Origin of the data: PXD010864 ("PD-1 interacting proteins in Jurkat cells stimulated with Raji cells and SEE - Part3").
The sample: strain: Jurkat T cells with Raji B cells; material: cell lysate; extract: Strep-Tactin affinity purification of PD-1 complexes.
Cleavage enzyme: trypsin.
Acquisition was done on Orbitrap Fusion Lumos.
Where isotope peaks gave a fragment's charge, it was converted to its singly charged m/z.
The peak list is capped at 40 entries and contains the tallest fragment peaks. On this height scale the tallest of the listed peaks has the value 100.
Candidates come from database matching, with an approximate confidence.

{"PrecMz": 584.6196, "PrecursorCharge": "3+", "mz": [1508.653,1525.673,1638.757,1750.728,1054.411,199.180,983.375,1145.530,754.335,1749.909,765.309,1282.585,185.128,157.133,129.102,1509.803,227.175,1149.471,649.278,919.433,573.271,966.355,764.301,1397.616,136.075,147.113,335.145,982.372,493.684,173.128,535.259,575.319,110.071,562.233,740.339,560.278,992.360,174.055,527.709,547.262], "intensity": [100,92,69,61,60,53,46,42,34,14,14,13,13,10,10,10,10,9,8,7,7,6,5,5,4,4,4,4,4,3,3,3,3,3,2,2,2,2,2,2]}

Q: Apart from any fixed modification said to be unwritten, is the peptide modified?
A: Yes, as follows: formylation on S4.

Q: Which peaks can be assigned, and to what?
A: y1+ = 147.113 | y8+ = 919.433 | y10+ = 1145.530 | y10++ = 573.271 | y11+ = 1282.585 | y12+ = 1397.616 | y13+ = 1525.673 | y14+ = 1638.757 | b2+ = 227.175 | y1-H2O+ = 129.102 | y13-NH3+ = 1508.653 | y13-H2O++ = 754.335 | a2+ = 199.180 | Imm-H = 110.071

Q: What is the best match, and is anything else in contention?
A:
* LIQS(fo)HPESAEDLQEK (0.90)

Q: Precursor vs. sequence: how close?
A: Taking 584.6197 as the calculated m/z, the error equals -0.2 ppm.

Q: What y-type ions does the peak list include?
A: y1, y8, y10, y11, y12, y13 and y14.